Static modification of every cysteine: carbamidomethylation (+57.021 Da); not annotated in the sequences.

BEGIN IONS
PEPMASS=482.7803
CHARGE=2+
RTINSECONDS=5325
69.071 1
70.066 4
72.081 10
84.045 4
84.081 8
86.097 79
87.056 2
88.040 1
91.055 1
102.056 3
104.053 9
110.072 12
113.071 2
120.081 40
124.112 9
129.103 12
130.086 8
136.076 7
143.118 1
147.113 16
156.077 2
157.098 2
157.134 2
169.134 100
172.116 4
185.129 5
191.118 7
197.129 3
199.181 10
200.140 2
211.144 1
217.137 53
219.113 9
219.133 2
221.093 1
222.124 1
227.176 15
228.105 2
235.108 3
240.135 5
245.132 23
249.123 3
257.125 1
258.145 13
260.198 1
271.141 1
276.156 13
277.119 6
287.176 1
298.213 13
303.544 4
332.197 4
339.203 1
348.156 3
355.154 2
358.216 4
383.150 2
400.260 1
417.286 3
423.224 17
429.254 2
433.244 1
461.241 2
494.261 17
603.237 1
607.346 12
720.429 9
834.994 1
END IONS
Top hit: LMILAFEK
Match probability: 99%
Precursor mass error: -0.3 ppm; Cleavages seen: 6 of 7; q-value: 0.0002
Annotated peaks:
m/z 147.113: y1
m/z 276.156: y2
m/z 423.224: y3
m/z 494.261: y4
m/z 607.346: y5
m/z 720.429: y6
m/z 245.132: b2
m/z 358.216: b3
m/z 129.103: y1-H2O
m/z 130.086: y1-NH3
m/z 258.145: y2-H2O
m/z 217.137: a2
m/z 157.134: int LA-CO
m/z 185.129: int LA
m/z 191.118: int AF-CO
m/z 199.181: int IL-CO
m/z 219.113: int AF
m/z 227.176: int IL
m/z 249.123: int FE-CO
m/z 277.119: int FE
m/z 298.213: int ILA
m/z 332.197: int LAF
m/z 348.156: int AFE
m/z 429.254: int MILA
m/z 461.241: int LAFE
m/z 84.045: E-H2O immonium
m/z 84.081: K-NH3 immonium
m/z 86.097: L/I immonium
m/z 102.056: E immonium
m/z 104.053: M immonium
m/z 120.081: F immonium

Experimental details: The specimen is from Staphylococcus aureus. The protein sample was treated with trypsin for digestion. Instrument = Q Exactive HF.